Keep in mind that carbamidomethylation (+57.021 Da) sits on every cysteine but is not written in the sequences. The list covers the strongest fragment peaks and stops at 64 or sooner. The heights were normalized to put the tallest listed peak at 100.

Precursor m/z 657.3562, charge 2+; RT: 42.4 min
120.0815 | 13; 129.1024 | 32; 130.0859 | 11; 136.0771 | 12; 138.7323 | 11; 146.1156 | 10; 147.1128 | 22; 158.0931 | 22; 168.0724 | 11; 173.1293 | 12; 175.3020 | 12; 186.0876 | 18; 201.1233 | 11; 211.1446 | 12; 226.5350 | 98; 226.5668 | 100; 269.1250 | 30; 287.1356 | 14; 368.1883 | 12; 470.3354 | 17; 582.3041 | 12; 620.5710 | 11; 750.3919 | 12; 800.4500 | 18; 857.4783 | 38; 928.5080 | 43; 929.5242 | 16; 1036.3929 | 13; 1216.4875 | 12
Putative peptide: NATVAGPGGELSIK, strong
Modifications: none; Calculated monoisotopic mass: 1312.6987 Da; Matched intensity: 40%; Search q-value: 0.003; Precursor neutral mass: 1312.698 Da; Order taken from the database: N1-A2, P7-I13
Peaks accounted for: 129.1024 [y1-18], 130.0859 [y1-17], 147.1128 [y1], 158.0931 [a2], 186.0876 [b2], 269.1250 [b3-18], 287.1356 [b3], 368.1883 [b4-18], 800.4500 [y8], 857.4783 [y9], 928.5080 [y10]

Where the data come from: Derived from Fomitopsis pinicola. Protein digestion was performed with trypsin. The experiment used Orbitrap Exploris 480 as its mass spectrometer.